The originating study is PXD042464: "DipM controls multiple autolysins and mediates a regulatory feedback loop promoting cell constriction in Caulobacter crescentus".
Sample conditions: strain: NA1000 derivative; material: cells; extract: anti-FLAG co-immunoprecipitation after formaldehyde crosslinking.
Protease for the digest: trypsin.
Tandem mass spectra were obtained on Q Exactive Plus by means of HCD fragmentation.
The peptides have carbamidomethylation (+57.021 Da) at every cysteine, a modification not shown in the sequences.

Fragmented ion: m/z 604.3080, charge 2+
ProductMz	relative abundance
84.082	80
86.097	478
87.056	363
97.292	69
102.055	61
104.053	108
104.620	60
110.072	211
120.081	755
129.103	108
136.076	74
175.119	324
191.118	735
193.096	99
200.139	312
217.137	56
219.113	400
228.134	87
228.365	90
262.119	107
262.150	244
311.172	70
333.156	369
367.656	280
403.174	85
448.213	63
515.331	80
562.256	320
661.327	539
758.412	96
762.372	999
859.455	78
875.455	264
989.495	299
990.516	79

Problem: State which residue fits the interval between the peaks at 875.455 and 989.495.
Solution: That is a gap of 114.040, so it matches asparagine (N) (residue mass 114.043).

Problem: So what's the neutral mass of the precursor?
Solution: By the relation M = (m/z − 1.00728) × 2, M is 1206.601 Da.

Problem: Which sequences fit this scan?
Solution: AFNLTVNGESR (confident, 99%)

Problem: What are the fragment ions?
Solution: 175.119: y1 | 262.150: y2 | 448.213: y4 | 562.256: y5 | 661.327: y6 | 762.372: y7 | 875.455: y8 | 989.495: y9 | 219.113: b2 | 333.156: b3 | 191.118: a2 | 200.139: int. NL-CO | 228.134: int. NL | 262.119: int. FN | 86.097: immonium L/I | 87.056: immonium N | 102.055: immonium E | 120.081: immonium F

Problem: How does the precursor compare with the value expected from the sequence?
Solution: A theoretical m/z of 604.3069 puts the error at +1.8 ppm.

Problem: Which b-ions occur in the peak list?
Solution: b2 and b3.

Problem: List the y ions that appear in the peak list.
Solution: y1, y2, y4, y5, y6, y7, y8 and y9.